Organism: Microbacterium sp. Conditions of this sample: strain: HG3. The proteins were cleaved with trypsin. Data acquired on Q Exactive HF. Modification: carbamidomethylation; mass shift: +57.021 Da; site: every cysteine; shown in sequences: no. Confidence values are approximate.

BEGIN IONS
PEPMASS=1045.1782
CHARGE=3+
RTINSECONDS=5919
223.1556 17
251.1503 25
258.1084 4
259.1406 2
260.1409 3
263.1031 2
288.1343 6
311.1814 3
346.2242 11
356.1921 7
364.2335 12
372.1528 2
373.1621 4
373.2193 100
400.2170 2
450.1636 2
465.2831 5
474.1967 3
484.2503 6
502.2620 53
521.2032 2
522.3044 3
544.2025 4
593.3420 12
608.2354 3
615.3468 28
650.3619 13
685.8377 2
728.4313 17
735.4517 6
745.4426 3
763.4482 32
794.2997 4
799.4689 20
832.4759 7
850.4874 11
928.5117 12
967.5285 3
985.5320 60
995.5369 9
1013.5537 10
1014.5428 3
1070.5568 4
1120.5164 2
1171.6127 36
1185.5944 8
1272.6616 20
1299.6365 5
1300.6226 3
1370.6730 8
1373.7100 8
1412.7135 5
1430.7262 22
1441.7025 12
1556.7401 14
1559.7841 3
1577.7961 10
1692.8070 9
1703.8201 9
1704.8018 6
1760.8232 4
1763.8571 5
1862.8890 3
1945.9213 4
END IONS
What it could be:
1) HIITGAGISYGDNAADFGTTWGEALLEPTR: almost certain
Error: -0.8 ppm
Share of listed intensity explained: 93%
Bonds covered: 26 of 29
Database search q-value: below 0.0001
Order not fixed by the main ion series: H1-I2, P28-R30
Marked peaks:
- y3, 373.22
- y9, 985.53
- y4, 502.26
- y10, 1171.61
- b8, 763.45
- y5, 615.35
- b2, 251.15
- y13, 1430.73
- y7, 799.47
- y11, 1272.66
- a2, 223.16
- y6, 728.43
- b16, 1556.74
- b7, 650.36
- b3, 364.23
- b6, 593.34
- y8, 928.51
- b15, 1441.70
- b9, 850.49
- b3-H2O, 346.22
- y14, 1577.80
- b10, 1013.55
- b10-H2O, 995.54
- b17, 1703.82
- b14, 1370.67
- y12, 1373.71
- b12, 1185.59
- b9-H2O, 832.48
- y3-NH3, 356.19
- y4-H2O, 484.25
- a8, 735.45
- int TW, 288.13
- y13-H2O, 1412.71
- b13, 1299.64
- b4, 465.28
- y16, 1763.86
- int AAD, 258.11
- b18, 1760.82
- b11, 1070.56
- int TWGE, 474.20
- y14-H2O, 1559.78
- b5, 522.30
- int TW-CO, 260.14
- b8-H2O, 745.44
- y9-H2O, 967.53
- y2-NH3, 259.14
- b14++, 685.84
- int DF, 263.10
- int DNAA, 372.15
- int YGDN, 450.16